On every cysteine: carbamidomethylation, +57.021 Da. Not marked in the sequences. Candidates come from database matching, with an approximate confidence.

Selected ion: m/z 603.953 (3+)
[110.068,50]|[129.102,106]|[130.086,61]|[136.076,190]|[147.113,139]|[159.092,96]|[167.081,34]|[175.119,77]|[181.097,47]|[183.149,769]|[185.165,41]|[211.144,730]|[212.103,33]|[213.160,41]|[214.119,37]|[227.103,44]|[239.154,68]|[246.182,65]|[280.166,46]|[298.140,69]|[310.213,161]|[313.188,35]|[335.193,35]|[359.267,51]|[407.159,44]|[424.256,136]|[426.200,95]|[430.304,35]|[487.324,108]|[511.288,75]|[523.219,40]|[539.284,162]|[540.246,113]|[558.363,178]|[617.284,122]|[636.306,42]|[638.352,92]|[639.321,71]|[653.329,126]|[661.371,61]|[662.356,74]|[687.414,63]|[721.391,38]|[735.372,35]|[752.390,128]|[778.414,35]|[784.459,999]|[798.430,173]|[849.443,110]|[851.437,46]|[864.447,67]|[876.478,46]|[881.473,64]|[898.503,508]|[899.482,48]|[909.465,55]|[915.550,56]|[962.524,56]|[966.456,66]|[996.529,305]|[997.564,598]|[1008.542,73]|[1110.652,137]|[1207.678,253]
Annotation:
  147.113 y1 +K
  335.193 y3 +TS
  662.356 y6 +NNV
  876.478 y8 +TL
  129.102 y1-H2O
  130.086 y1-NH3
  159.092 y3-H2O²⁺
Putative IDs:
  TCQQTWETLNNVTSK	high, 90%
Modified residues: only the fixed ones
Chemical formula: C75H120N22O28S
Calculated mass: 1808.8363 Da
Protein match: V-type proton ATPase subunit C (g.38408, A0A1B6EYU4)
Precursor neutral mass: 1808.837 Da

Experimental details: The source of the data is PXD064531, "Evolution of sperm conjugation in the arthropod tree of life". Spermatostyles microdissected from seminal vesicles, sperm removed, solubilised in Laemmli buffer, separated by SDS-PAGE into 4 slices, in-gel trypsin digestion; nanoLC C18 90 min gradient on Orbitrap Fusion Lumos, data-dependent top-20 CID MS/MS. The sample: organism: Cuerna striata; material: spermatostyles (pooled from several males); extract: SDS-PAGE gel slice, in-gel tryptic digest; fraction: gel slice 2. Enzyme used for proteolysis: trypsin. Instrument: Orbitrap Fusion Lumos.